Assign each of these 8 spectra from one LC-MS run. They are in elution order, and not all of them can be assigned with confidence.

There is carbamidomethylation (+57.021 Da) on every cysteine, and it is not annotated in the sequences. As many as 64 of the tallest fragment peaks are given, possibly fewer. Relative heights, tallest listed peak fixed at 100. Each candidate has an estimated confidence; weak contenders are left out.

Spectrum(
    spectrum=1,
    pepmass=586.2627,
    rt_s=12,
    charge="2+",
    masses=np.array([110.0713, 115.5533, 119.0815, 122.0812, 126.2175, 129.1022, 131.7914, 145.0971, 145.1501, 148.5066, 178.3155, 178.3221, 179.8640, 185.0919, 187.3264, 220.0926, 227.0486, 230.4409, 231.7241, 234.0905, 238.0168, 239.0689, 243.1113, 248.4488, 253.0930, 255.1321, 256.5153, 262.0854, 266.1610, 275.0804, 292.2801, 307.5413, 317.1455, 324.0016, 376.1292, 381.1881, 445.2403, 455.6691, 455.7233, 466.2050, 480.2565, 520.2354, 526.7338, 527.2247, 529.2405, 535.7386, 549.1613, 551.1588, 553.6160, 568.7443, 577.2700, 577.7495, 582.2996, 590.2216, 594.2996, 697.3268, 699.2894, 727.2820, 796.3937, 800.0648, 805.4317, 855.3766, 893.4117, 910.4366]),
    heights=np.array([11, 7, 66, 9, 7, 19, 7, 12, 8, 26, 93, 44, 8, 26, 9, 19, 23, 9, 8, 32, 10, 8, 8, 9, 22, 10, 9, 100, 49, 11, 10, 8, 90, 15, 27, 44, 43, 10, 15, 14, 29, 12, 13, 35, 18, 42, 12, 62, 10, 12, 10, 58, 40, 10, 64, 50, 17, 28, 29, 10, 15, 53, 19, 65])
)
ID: TCNVDHKPSN
Confidence: 0.99
Next best: none
Monoisotopic mass: 1170.5088 Da
Peak identities:
- imm H, 110.07
- internal PS, 185.09
- y2, 220.09
- a2, 234.09
- internal DH, 253.09
- b2, 262.09
- internal HK, 266.16
- internal CN, 275.08
- y3, 317.15
- b3, 376.13
- internal DHK, 381.19
- y4, 445.24
- y8++, 455.72
- internal NVDH, 466.21
- internal VDHK, 480.26
- b9++, 520.24
- y9-H2O++, 526.73
- y9-NH3++, 527.22
- y9++, 535.74
- precursor-NH3++, 577.75
- y5, 582.30
- b5, 590.22
- y6, 697.33
- a6, 699.29
- b6, 727.28
- y7, 796.39
- b7, 855.38
- y8-NH3, 893.41
- y8, 910.44

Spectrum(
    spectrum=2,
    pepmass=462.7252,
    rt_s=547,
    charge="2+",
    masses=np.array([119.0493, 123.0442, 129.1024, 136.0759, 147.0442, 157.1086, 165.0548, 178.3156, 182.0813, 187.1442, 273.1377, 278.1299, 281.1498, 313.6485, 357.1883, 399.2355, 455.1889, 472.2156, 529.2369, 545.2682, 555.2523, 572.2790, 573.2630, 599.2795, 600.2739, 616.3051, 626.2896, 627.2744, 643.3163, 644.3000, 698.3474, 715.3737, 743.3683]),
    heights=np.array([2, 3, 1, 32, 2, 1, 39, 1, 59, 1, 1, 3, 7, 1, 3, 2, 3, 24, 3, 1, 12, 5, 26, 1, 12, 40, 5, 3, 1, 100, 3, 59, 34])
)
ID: RAEDTAVY
Confidence: 0.99
Next best: none
Monoisotopic mass: 923.4349 Da
Peak identities:
- imm Y, 136.08
- y1, 182.08
- b5-H2O++, 278.13
- y2, 281.15
- b6-H2O++, 313.65
- b3, 357.19
- b4-NH3, 455.19
- b4, 472.22
- a5, 545.27
- b5-H2O, 555.25
- b5, 573.26
- a6, 616.31
- b6-H2O, 626.29
- b6-NH3, 627.27
- b6, 644.30
- a7, 715.37
- b7, 743.37

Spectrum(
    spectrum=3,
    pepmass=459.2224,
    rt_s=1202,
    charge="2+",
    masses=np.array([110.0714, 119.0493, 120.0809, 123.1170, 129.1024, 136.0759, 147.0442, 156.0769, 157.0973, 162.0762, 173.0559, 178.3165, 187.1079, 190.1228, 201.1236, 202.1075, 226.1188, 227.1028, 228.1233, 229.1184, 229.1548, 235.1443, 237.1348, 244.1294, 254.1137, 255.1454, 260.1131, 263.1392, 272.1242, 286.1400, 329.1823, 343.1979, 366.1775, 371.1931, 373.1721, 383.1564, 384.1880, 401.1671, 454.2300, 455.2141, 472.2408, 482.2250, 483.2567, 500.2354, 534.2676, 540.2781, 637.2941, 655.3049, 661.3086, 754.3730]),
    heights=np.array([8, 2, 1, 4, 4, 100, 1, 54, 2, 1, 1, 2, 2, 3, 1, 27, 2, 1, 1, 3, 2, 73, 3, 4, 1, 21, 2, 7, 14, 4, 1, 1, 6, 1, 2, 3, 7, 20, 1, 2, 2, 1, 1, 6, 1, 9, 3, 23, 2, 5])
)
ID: YVDGVEVH
Confidence: 0.99
Next best: none
Monoisotopic mass: 916.4290 Da
Peak identities:
- imm H, 110.07
- internal GV-CO, 129.10
- imm Y, 136.08
- y1, 156.08
- internal GV, 157.10
- internal DG, 173.06
- internal VE-CO, 201.12
- internal VE, 229.12
- a2, 235.14
- y2-H2O, 237.13
- y2, 255.15
- b2, 263.14
- internal VDG, 272.12
- internal GVE, 286.14
- y3-H2O, 366.18
- internal VDGV, 371.19
- y3, 384.19
- internal DGVE, 401.17
- y4, 483.26
- y5, 540.28
- y6-H2O, 637.29
- y6, 655.30
- y7, 754.37

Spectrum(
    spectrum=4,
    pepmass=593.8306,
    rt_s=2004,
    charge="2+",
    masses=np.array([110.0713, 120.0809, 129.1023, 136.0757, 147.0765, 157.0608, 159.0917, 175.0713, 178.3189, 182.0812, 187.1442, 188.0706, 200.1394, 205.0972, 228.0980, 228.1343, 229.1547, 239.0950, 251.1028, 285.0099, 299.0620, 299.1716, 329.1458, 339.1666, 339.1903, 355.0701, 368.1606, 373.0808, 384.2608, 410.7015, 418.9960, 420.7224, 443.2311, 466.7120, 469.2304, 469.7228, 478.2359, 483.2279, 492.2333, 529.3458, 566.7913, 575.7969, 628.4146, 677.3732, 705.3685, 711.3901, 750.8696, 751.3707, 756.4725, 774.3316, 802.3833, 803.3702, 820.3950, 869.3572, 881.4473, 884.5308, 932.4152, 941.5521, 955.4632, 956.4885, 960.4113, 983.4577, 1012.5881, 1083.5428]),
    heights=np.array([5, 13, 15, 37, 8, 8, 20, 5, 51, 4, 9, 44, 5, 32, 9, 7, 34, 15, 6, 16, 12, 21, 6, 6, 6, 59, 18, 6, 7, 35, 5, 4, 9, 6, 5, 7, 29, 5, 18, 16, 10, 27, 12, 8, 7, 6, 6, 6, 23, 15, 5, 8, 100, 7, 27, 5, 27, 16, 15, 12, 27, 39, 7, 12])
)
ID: SSAGQQVARAVL
Confidence: 0.90
Next best: none
Monoisotopic mass: 1185.6466 Da
Peak identities:
- a2, 147.08
- b2-H2O, 157.06
- b2, 175.07
- b3-H2O, 228.10
- b9++, 443.23
- y5, 529.35
- y6, 628.41
- y7, 756.47
- y8, 884.53
- y9, 941.55
- b10, 956.49
- y10, 1012.59

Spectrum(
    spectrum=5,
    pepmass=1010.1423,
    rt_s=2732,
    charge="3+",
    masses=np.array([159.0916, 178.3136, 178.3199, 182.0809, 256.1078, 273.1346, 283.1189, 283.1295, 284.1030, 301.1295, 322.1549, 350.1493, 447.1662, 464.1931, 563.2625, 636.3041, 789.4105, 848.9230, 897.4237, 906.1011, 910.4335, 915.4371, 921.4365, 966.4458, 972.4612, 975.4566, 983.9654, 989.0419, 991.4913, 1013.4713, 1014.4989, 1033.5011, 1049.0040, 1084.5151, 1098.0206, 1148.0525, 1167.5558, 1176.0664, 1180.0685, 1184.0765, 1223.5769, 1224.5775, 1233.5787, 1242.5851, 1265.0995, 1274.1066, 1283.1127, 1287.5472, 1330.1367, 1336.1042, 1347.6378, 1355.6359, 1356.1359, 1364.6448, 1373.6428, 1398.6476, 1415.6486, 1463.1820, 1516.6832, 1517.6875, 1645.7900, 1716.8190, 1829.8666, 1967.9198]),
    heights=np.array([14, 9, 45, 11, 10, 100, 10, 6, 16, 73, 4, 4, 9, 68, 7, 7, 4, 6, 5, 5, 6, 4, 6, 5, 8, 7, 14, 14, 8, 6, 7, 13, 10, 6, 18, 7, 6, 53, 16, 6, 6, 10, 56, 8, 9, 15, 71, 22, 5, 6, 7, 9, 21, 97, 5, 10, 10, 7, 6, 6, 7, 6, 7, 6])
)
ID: NWYVDGVEVHNAKTKPREEQYN[+0.9840]STY
Confidence: 0.55
Next best: NWYVDGVEVHNAKTKPREEQ[+0.9840]YNSTY 0.40
Peak identities for the first candidate:
- imm W, 159.09
- y1, 182.08
- a2, 273.13
- b2-H2O, 283.12
- y2, 283.13
- b2-NH3, 284.10
- b2, 301.13
- internal WY-CO, 322.15
- internal WY, 350.15
- b3-NH3, 447.17
- b3, 464.19
- b4, 563.26
- y15++, 915.44
- y16-NH3++, 975.46
- y16++, 983.97
- y17++, 1033.50
- y18++, 1098.02
- y20-NH3++, 1167.56
- y20++, 1176.07
- y21-H2O++, 1224.58
- y21++, 1233.58
- y22-H2O++, 1274.11
- y22++, 1283.11
- y10, 1287.55
- b22++, 1330.14
- y23-H2O++, 1355.64
- y23-NH3++, 1356.14
- y23++, 1364.64
- b23++, 1373.64
- y11, 1415.65
- y12, 1516.68
- y12 M+1, 1517.69
- y15, 1829.87

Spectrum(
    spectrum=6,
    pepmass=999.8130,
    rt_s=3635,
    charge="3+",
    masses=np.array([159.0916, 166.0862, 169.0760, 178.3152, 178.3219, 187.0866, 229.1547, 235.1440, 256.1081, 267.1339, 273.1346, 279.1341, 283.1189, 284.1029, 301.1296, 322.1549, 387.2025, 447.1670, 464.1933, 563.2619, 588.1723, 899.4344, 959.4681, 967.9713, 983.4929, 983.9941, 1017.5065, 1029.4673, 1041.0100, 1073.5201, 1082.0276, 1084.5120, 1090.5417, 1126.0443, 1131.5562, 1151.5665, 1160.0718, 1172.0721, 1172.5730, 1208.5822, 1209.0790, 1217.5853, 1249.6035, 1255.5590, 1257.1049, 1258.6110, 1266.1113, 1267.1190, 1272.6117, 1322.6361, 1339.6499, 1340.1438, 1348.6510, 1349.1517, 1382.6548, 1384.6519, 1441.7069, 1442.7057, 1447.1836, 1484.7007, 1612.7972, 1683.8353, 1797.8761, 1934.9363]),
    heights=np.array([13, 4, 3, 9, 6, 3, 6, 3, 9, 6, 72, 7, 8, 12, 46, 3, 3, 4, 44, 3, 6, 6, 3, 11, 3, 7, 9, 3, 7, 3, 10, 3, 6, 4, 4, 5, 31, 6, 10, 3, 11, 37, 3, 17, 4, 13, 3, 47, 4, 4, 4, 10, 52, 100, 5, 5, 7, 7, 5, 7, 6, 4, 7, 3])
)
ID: NWYVDGVEVHNAKTKPREEQFN[+0.9840]STF at M+1
Confidence: 0.70
Next best: NWYVDGVEVHNAKTKPREEQ[+0.9840]FNSTF at M+1 0.20
Peak identities for the first candidate:
- imm W, 159.09
- y1, 166.09
- y2, 267.13
- a2, 273.13
- b2-H2O, 283.12
- b2-NH3, 284.10
- b2, 301.13
- b3-NH3, 447.17
- b3, 464.19
- b4, 563.26
- y15++, 899.43
- y16++, 967.97
- y17++, 1017.51
- y18-NH3++, 1073.52
- y18++, 1082.03
- y19++, 1131.56
- y20-NH3++, 1151.57
- y20++, 1160.07
- y21-H2O++, 1208.58
- y21-NH3++, 1209.08
- y21++, 1217.59
- y10, 1255.56
- y22-NH3++, 1258.61
- y22++, 1267.12
- y23-H2O++, 1339.65
- y23-NH3++, 1340.14
- y23++, 1348.65
- y23++ M+1, 1349.15
- y12, 1484.70
- y13, 1612.80
- y14, 1683.84
- y15, 1797.88
- y16, 1934.94

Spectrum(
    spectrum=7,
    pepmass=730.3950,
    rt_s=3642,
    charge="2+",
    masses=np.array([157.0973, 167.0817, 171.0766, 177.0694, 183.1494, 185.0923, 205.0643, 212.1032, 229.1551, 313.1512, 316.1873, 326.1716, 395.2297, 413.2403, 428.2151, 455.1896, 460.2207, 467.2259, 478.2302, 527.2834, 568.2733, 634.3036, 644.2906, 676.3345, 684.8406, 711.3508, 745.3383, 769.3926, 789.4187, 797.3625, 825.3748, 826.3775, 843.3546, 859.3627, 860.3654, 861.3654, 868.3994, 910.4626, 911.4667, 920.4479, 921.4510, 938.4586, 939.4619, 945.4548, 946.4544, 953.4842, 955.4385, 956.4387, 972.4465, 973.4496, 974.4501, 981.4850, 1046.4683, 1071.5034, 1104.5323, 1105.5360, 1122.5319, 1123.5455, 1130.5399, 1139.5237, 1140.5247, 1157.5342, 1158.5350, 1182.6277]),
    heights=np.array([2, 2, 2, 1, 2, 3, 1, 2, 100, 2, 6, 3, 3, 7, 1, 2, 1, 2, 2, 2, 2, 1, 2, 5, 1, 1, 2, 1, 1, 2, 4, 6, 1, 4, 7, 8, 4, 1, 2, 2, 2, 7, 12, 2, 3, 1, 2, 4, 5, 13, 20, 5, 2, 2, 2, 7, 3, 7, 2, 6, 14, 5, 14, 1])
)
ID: AATSQVLLPSKDVM
Confidence: 0.50
Next best: none
Peak identities:
- b4-H2O, 313.15
- y6, 676.33
- y7, 789.42

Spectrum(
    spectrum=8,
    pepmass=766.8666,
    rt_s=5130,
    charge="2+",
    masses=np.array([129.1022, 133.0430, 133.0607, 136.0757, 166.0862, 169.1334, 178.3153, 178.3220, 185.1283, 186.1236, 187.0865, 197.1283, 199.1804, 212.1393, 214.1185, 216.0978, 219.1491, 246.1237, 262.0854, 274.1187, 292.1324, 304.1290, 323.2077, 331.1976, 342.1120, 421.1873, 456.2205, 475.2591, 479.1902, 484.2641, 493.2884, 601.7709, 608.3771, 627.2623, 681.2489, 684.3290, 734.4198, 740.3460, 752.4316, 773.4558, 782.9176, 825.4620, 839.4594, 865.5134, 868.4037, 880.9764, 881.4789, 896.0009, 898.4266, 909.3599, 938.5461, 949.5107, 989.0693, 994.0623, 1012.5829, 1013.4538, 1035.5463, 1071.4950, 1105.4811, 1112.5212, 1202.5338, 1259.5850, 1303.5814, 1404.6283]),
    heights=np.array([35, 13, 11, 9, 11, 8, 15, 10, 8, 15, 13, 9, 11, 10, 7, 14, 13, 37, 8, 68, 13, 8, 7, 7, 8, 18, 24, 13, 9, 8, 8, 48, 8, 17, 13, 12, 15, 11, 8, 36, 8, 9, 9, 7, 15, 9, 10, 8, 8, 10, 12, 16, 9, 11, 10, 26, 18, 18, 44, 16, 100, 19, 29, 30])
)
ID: KTTPPVLDSDGSFF + a sodium ion in place of a proton (+21.982 Da) (site open)
Confidence: 0.90
Next best: none
Peak identities:
- y1, 166.09
- b2-H2O, 212.14
- b3, 331.20
- y6, 681.25
- b13++, 684.33
- y8, 909.36
- y10, 1105.48
- y11, 1202.53
- y12, 1303.58
- y13, 1404.63

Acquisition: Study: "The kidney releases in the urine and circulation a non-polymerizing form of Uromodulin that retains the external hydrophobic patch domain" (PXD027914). Organism of origin: Homo sapiens. Experimental condition: method: Orbitrap Fusion Lumos, chymotrypsin digest, EThcD. The peptides result from digestion with chymotrypsin. Precursors were fragmented using HCD.